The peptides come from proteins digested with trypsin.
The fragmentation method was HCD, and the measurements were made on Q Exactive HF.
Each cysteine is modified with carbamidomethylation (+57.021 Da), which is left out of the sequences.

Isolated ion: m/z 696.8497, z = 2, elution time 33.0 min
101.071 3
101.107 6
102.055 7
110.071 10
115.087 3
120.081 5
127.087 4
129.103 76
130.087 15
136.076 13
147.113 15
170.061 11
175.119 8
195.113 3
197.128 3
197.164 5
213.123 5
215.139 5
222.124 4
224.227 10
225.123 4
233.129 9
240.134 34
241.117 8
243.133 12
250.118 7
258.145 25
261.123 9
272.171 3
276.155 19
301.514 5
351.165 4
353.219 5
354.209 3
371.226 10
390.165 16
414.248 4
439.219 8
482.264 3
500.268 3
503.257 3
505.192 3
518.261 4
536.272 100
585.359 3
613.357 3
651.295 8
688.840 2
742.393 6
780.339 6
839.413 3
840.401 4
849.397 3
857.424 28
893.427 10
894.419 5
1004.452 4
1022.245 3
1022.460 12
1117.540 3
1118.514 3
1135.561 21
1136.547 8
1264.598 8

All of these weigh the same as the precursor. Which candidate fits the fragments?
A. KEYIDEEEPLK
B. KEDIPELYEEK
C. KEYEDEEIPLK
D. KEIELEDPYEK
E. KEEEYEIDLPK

Option D. Count the b and y ions that match: 4 for A, 6 for B, 4 for C, 17 for D and 5 for E.

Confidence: 99%
Assigned peaks: 101.107: a1 | 102.055: immonium E | 129.103: y1-H2O | 130.087: y1-NH3 | 136.076: immonium Y | 147.113: y1 | 215.139: internal EI-CO | 225.123: internal EI-H2O | 233.129: internal PY-CO | 240.134: b2-H2O | 241.117: b2-NH3 | 243.133: internal EI | 258.145: b2 | 261.123: internal PY | 276.155: y2 | 353.219: b3-H2O | 371.226: b3 | 390.165: internal PYE | 439.219: y3 | 482.264: b4-H2O | 500.268: b4 | 505.192: internal EDPY | 518.261: y4-H2O | 536.272: y4 | 585.359: a5 | 613.357: b5 | 651.295: y5 | 742.393: b6 | 780.339: y6 | 839.413: b7-H2O | 840.401: b7-NH3 | 857.424: b7 | 893.427: y7 | 1004.452: y8-H2O | 1022.460: y8 | 1117.540: b9 | 1118.514: y9-NH3 | 1135.561: y9 | 1264.598: y10